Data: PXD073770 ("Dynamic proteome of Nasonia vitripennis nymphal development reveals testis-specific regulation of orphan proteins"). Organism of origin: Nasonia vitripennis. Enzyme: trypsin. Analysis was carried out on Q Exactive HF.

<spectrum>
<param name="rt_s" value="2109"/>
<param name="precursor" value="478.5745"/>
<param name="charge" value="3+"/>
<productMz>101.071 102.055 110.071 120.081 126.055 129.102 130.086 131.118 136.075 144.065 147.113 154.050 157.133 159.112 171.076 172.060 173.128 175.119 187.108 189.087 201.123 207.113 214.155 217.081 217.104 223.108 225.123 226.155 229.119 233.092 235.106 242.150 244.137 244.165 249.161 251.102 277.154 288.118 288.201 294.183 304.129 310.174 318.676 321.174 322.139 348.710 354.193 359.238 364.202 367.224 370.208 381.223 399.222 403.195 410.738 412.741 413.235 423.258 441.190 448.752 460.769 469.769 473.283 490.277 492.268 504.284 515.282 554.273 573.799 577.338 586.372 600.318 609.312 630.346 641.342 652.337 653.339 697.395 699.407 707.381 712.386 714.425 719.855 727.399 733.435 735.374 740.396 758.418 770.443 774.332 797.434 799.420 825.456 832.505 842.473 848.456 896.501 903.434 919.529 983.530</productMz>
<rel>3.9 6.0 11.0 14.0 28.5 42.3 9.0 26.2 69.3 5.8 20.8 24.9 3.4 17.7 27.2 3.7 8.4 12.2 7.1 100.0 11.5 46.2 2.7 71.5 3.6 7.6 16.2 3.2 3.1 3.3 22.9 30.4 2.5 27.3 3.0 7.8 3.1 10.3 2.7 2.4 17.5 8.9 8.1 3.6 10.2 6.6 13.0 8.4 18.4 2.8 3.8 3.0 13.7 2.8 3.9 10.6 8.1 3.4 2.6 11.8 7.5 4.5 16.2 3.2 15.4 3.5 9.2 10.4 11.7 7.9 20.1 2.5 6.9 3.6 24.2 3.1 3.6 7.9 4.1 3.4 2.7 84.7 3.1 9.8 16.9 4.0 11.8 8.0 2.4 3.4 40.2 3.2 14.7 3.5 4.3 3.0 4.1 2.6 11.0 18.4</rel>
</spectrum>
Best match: SEAYSVGVHM[+15.9949]LPK, confident
Modified residues: oxidation on M10
Chemical formula: C63H100N16O20S
Error: -0.3 ppm
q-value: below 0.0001
Protein's organism: Nasonia vitripennis
Neutral mass: 1432.702 Da
Peak assignments:
147.113,y1 +K
244.165,y2 +P
504.284,y4 +M[+15.9949]L
641.342,y5 +H
321.174,y5^2+
797.434,y7 +GV
399.222,y7^2+
896.501,y8 +V
448.752,y8^2+
983.530,y9 +S
492.268,y9^2+
573.799,y10^2+ +Y
609.312,y11^2+ +A
217.081,b2 +SE
288.118,b3 +A
129.102,y1-18
130.086,y1-17
226.155,y2-18
733.435,y7-64
832.505,y8-64
919.529,y9-64
600.318,y11-18^2+
189.087,a2
304.129,int(AYS-18)
322.139,int(AYS)
441.190,int(GVHM[+15.9949])
102.055,Imm-E
110.071,Imm-H
136.075,Imm-Y
Likely co-fragmented peptide: LQQLNAIR, charge 2, m/z 478.29; its peaks: y1 175.119, b2 242.150, y2 288.201, y3 359.238, b3 370.208, y4 473.283, y6 714.425